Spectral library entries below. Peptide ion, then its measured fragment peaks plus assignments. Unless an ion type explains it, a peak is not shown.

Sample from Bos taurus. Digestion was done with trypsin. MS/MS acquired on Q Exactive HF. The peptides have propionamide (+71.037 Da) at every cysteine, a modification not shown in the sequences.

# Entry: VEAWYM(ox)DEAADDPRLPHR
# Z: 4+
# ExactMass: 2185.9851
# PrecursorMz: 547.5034
MZ	Relative intensity	label
159.092	8	imm(W)
175.119	9	y(1)
201.122	13	a(2)
229.118	10	b(2)
258.122	4	int AW
263.069	5	int M(ox)D
300.155	4	b(3)
379.725	5	y(6)-NH3++
388.237	100	y(6)++
486.237	6	b(4)
538.786	4	y(9)++
574.301	13	y(10)++
696.339	11	y(12)++
769.846	4	y(13)++
Estimated probability: 0.99

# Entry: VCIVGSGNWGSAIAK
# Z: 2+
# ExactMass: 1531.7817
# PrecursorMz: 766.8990
MZ	Relative intensity	label
129.102	16	y(1)-H2O
147.112	25	y(1)
218.150	23	y(2)
246.127	55	a(2)
274.122	86	b(2)
387.205	56	b(3)
546.325	16	y(6)
732.403	18	y(7)
903.477	17	y(9)
990.491	24	y(10)
1047.520	100	y(11)
1146.582	73	y(12)
1259.674	31	y(13)
Estimated probability: 0.99